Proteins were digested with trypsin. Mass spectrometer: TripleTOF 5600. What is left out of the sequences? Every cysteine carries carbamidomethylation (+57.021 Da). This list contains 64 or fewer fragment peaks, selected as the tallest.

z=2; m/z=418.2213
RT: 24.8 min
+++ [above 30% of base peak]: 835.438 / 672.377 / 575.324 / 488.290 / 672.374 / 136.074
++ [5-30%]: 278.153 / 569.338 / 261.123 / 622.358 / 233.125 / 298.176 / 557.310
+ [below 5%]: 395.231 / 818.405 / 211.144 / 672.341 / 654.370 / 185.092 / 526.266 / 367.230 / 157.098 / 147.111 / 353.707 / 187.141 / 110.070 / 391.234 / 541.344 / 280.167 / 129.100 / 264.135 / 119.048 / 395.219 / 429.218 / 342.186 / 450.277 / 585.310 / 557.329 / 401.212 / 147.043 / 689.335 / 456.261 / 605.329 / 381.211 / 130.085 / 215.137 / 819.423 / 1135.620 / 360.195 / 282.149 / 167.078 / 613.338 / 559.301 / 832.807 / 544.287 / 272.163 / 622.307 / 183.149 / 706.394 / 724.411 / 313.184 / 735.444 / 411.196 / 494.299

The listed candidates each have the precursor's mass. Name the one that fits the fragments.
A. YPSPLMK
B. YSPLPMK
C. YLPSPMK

A fits best. A count of matched b and y ions gives 8 for A, 5 for B and 5 for C.

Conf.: firm, 99%
Labelled peaks: 835.44 (precursor), 575.32 (y5), 488.29 (y4), 672.37 (y6), 136.07 (imm. Y), 278.15 (y2), 261.12 (b2), 233.13 (a2), 298.18 (int. SPL), 557.31 (y5-H2O), 395.23 (int. PSPL), 654.37 (y6-H2O), 526.27 (int. PSPLM), 147.11 (y1), 391.23 (y3), 280.17 (int. SPL-H2O), 429.22 (int. SPLM), 342.19 (int. PLM), 689.34 (b6), 130.09 (y1-NH3)